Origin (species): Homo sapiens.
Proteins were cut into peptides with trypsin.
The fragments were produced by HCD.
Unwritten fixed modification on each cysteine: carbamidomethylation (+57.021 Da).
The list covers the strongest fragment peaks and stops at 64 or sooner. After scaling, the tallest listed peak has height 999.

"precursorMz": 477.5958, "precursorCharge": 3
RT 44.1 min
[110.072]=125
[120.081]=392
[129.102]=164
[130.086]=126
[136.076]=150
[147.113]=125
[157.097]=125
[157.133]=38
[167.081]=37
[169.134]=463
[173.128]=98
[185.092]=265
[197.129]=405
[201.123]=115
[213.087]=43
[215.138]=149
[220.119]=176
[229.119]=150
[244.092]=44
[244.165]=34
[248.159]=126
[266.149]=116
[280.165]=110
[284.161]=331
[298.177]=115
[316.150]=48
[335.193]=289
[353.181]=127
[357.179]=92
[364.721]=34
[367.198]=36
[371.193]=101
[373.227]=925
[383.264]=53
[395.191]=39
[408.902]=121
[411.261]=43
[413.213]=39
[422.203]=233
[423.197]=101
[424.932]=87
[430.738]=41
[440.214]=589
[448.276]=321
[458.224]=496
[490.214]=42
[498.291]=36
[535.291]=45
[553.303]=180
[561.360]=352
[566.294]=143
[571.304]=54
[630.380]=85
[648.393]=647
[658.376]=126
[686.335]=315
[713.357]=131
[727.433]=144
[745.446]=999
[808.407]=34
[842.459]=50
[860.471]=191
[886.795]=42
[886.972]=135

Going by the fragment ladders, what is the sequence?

Neutral precursor mass: 1429.766 Da, from m/z 477.5958 at charge 3+.

y ions read from the C-terminal end; the starting point is water plus a proton (19.018):
y1 147.113: +128.095 = K
y2 248.159: +101.046 = T
y3 335.193: +87.034 = S
y4 448.276: +113.083 = L/I
y5 561.360: +113.084 = L/I
y6 648.393: +87.033 = S
y7 745.446: +97.053 = P
y8 860.471: +115.025 = D
MH+ minus the last y ion: 570.30 = a gap, not read here

Beginning at a proton (1.007), read the b ions from the N-terminus:
b2 197.129: +196.122 = a gap, perhaps P + V
b3 284.161: +87.032 = S
b4 371.193: +87.032 = S
b5 458.224: +87.031 = S
b6 571.304: +113.080 = L/I
b7 686.335: +115.031 = D

Reading, N- to C-terminus: <gap 196.122>SSSLDPSLLSTK (unresolved stretches are given as masses). L stands for leucine or isoleucine, which have the same mass.

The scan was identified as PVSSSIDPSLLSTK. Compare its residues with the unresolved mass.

The gap of 196.122 is PV, calculated 196.121.
The peptide's calculated mass is 1429.766 Da.

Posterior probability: 99%
Ion assignments:
y7 745.446
y7++ 373.227
y6 648.393
b5-H2O 440.214
b5 458.224
a2 169.134
b2 197.129
y5 561.360
b3 284.161
y4 448.276
b7 686.335
y3 335.193
int(PS) 185.092
y8 860.471
b6-H2O 553.303
y1-H2O 129.102
int(ID) 229.119
y7-H2O 727.433
b4-H2O 353.181
y1-NH3 130.086
y2 248.159
y1 147.113
int(PS-CO) 157.097
b3-H2O 266.149
int(PSL) 298.177
int(SI) 201.123
int(PSL-H2O) 280.165
b4 371.193
int(SI-CO) 173.128
y6-H2O 630.380
b6 571.304
y8-H2O 842.459
int(SID) 316.150
int(PSLL) 411.261
int(DP) 213.087
y8++ 430.738
int(PS-H2O) 167.081
int(PSLLS) 498.291